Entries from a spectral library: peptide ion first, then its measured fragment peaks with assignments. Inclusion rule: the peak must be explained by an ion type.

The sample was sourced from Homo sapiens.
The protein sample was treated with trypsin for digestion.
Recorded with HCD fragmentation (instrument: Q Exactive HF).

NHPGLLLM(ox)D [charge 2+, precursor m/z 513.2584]
86.097 / 999 L/I immonium
88.040 / 39 D immonium
110.072 / 283 H immonium
134.045 / 55 y1
155.082 / 41 int PG
217.082 / 254 y2-CH4SO
224.115 / 64 a2
235.083 / 210 b2-NH3
252.109 / 564 b2
261.127 / 52 int LM(ox)
263.070 / 59 y2-H2O
268.166 / 106 int PGL
281.080 / 443 y2
330.166 / 55 y3-CH4SO
381.250 / 117 int PGLL
394.164 / 67 y3
481.259 / 45 precursor-CH4SO++
491.273 / 56 a5
494.334 / 68 int PGLLL
519.268 / 239 b5
604.359 / 71 a6
615.326 / 62 b6-NH3
632.352 / 566 b6
710.409 / 110 y7-CH4SO
717.442 / 91 a7
745.436 / 414 b7
ID confidence: 99%